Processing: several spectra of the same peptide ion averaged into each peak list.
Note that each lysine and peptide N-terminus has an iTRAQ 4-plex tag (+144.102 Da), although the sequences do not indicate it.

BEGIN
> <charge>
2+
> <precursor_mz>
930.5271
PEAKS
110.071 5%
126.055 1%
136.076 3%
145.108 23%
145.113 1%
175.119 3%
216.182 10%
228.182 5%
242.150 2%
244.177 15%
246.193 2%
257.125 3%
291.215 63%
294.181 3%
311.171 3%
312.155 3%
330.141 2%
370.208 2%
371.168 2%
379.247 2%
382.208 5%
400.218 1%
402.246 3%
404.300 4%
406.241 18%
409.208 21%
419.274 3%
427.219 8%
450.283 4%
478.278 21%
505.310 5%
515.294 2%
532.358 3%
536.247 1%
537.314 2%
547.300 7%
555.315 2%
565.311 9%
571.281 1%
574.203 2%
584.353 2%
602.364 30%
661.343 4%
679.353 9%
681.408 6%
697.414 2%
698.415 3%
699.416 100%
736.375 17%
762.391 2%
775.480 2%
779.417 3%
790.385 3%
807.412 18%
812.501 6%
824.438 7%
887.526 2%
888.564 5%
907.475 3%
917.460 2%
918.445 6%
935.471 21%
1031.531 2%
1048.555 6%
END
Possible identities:
1) VYASNGAQIIPPVDK (confidence 99%)
Mods: only the fixed ones
Calculated mass: 1859.0396 Da
Explained intensity: 86%
Order taken from the database: Y2-A3
Peak identities: 291.215 (y1) | 406.241 (y2) | 505.310 (y3) | 602.364 (y4) | 699.416 (y5) | 812.501 (y6) | 244.177 (b1) | 478.278 (b3) | 565.311 (b4) | 679.353 (b5) | 736.375 (b6) | 807.412 (b7) | 935.471 (b8) | 1048.555 (b9) | 584.353 (y4-H2O) | 681.408 (y5-H2O) | 547.300 (b4-H2O) | 661.343 (b5-H2O) | 790.385 (b7-NH3) | 917.460 (b8-H2O) | 918.445 (b8-NH3) | 1031.531 (b9-NH3) | 216.182 (a1) | 379.247 (a2) | 450.283 (a3) | 537.314 (a4) | 779.417 (a7) | 907.475 (a8) | 242.150 (internal-QI) | 257.125 (internal-GAQ) | 294.181 (internal-PPV) | 312.155 (internal-PVD) | 330.141 (internal-ASNG) | 370.208 (internal-GAQI) | 371.168 (internal-NGAQ) | 409.208 (internal-PPVD) | 136.076 (imm Y) | 145.108 (intact tag)

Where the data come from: The sample under study is from Plasmodium falciparum. Fragmentation by HCD.